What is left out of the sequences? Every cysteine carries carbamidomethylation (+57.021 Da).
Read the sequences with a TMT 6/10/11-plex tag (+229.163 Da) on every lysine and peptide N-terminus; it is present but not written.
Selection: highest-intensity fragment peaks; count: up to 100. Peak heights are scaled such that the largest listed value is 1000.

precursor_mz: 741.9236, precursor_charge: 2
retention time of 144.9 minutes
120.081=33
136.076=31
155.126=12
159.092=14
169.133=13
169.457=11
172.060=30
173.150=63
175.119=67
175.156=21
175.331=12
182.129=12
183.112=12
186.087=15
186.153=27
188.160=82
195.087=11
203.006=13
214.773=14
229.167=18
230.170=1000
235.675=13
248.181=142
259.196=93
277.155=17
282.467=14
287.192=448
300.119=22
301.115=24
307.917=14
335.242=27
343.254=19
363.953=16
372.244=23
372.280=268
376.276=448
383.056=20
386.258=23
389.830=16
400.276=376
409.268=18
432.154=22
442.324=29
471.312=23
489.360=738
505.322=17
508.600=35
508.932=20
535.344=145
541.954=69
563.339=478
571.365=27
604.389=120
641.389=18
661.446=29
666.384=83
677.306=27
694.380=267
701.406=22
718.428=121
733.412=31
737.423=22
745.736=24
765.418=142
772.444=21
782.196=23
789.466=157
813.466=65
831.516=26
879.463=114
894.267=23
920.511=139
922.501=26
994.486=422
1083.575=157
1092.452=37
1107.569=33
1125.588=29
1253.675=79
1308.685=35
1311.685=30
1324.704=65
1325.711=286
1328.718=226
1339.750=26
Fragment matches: y1 +K (376.276) | y2 +L (489.360) | y3 +D (604.389) | y4 +N (718.428) | y5 +A (789.466) | y6 +M (920.511) | y7 +Y (1083.575) | b1 +G (287.192) | b2 +L (400.276) | b3 +Y (563.339) | b4 +M (694.380) | b5 +A (765.418) | b6 +N (879.463) | b7 +D (994.486) | b8 +L (1107.569) | y4-17 (701.406) | y5-17 (772.444) | a1 (259.196) | a2 (372.280) | a3 (535.344) | a4 (666.384) | a5 (737.423) | precursor-17(2+) (733.412) | int(AN) (186.087) | int(LY) (277.155) | int(AND) (301.115) | int(MAND) (432.154) | imm(Y) (136.076) | cleaved tag (230.170)
Proposed peptide: GLYMANDLK
Reliability: 99%
PTMs: only the fixed ones
Chemical formula: C61[13C]8H113N13[15N]2O18S
Share of listed intensity explained: 74%
Bonds covered: 8 of 8
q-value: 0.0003
Protein match: Glutathione S-transferase kappa 1 (GSTK1, Q9Y2Q3)
Observed mass: 1481.833 Da

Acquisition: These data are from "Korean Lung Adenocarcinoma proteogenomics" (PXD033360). The origin of the sample is Homo sapiens. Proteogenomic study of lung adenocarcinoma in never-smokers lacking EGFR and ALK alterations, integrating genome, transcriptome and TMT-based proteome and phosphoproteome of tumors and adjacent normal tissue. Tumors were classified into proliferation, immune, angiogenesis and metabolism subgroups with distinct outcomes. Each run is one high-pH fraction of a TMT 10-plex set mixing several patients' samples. Sample conditions: material: lung tissue; clinical group: never-smoker lung adenocarcinoma without EGFR or ALK alteration; extract: tryptic peptides, high-pH reversed-phase fraction, global proteome; fraction: 12. Digestion: trypsin. Fragmentation: HCD; instrument: Q Exactive.